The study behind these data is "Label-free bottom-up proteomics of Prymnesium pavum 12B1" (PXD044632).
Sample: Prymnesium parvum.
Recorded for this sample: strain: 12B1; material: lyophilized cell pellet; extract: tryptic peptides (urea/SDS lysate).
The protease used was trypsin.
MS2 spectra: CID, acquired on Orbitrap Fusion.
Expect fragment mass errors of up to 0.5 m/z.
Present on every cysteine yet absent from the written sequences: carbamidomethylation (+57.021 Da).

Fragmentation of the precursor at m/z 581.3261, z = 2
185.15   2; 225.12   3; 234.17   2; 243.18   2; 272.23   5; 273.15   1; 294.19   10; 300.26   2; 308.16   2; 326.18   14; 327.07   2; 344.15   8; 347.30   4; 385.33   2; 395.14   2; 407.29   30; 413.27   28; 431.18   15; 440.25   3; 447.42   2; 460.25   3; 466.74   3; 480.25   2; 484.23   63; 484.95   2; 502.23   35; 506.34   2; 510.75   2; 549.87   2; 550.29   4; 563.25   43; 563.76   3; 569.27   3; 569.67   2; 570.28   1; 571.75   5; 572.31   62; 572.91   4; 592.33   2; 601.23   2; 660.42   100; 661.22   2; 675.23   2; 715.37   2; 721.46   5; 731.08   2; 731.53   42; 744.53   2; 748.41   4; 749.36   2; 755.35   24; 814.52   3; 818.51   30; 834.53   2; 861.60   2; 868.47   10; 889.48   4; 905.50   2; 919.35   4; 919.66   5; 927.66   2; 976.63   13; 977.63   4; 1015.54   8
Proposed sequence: (fo)-LTTSAPGVLFK - 0.90
Calculated mass: 1160.6441 Da
Mass error: -5.6 ppm
Precursor neutral mass: 1160.638 Da
Order taken from the database: L1-T2
Identified fragments:
- b2-H2O, 225.12
- b2, 243.18
- y2, 294.19
- b3-H2O, 326.18
- b3, 344.15
- y3, 407.29
- b4-H2O, 413.27
- b4, 431.18
- y9++, 460.25
- b5-H2O, 484.23
- b5, 502.23
- y4, 506.34
- y5, 563.25
- precursor-H2O++, 572.31
- y6, 660.42
- y7, 731.53
- b8, 755.35
- y8, 818.51
- b9, 868.47
- y9, 919.66
- b10, 1015.54